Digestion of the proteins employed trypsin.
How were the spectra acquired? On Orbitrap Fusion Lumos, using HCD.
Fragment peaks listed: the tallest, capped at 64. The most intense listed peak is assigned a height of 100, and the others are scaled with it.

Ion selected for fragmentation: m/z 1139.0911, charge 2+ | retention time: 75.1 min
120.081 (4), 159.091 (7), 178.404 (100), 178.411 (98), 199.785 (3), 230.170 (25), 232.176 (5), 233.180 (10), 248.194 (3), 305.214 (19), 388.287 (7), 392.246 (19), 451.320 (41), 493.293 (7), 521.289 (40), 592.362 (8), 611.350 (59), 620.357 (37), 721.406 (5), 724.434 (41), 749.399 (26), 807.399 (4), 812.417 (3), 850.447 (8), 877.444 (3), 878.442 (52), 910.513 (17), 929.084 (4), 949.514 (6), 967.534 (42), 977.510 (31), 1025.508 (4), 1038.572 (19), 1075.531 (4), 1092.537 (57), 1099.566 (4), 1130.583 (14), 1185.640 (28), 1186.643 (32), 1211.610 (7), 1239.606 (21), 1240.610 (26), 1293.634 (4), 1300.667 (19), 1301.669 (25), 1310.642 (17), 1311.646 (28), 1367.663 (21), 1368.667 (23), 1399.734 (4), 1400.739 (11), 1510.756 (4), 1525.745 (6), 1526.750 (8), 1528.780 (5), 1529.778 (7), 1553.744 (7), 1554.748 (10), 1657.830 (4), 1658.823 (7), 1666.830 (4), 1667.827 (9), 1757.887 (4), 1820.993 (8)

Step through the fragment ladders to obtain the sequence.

The precursor m/z of 1139.0911 at charge 2+ translates to a neutral mass of 2276.168 Da.

y series, C-terminal residue first, counted from water plus a proton (19.018):
y1 451.320: +432.302 = K(+304.21)
y2 611.350: +160.030 = C(+57.02)
y3 724.434: +113.084 = L/I
y4 910.513: +186.079 = W
y5 967.534: +57.021 = G
y6 1038.572: +71.038 = A
y7 1185.640: +147.068 = F
y8 1300.667: +115.027 = D
y9 1399.734: +99.067 = V
y10 1528.780: +129.046 = E
y11 1657.830: +129.050 = E
Intact peptide (MH+) less the final y ion: 619.34 = a gap that could be E + W, after taking off the terminal +304.21

b series read N-terminus first; origin at a proton (1.007):
b1 392.246: +391.239 = S with the terminal +304.21
b2 521.289: +129.043 = E
b3 620.357: +99.068 = V
b4 749.399: +129.042 = E
b5 878.442: +129.043 = E
b6 977.510: +99.068 = V
b7 1092.537: +115.027 = D
b8 1239.606: +147.069 = F
b9 1310.642: +71.036 = A
b10 1367.663: +57.021 = G
b11 1553.744: +186.081 = W
b12 1666.830: +113.086 = L/I
Subtracting water and the last b ion from MH+: 592.33 = a gap that could be C(+57.02) + K(+304.21)

Peptide matched to the spectrum: (tmtpro)-SEVEEVDFAGWLC(cam)K(tmtpro), computed mass 2276.164 Da. Note that the steps do not separate L from I.

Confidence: near certain, 99%
Assigned peaks:
  451.320 y(1)+ +K(tmtpro)
  611.350 y(2)+ +C(cam)
  724.434 y(3)+ +L
  910.513 y(4)+ +W
  967.534 y(5)+ +G
  1038.572 y(6)+ +A
  1185.640 y(7)+ +F
  1300.667 y(8)+ +D
  1399.734 y(9)+ +V
  1528.780 y(10)+ +E
  1657.830 y(11)+ +E
  392.246 b(1)+ +(tmtpro)-S
  521.289 b(2)+ +E
  620.357 b(3)+ +V
  749.399 b(4)+ +E
  878.442 b(5)+ +E
  977.510 b(6)+ +V
  1092.537 b(7)+ +D
  1239.606 b(8)+ +F
  1310.642 b(9)+ +A
  1367.663 b(10)+ +G
  1553.744 b(11)+ +W
  1666.830 b(12)+ +L
  1510.756 y(10)-H2O+
  493.293 a(2)+
  592.362 a(3)+
  721.406 a(4)+
  850.447 a(5)+
  949.514 a(6)+
  1211.610 a(8)+
  1525.745 a(11)+
  1130.583 parent-NH3++
  120.081 F immonium
  159.091 W immonium
  305.214 tag ion
  1186.643 y(7)+ isotope
  1240.610 b(8)+ isotope
  1301.669 y(8)+ isotope
  1368.667 b(10)+ isotope
  1526.750 a(11)+ isotope
  1529.778 y(10)+ isotope
  1554.748 b(11)+ isotope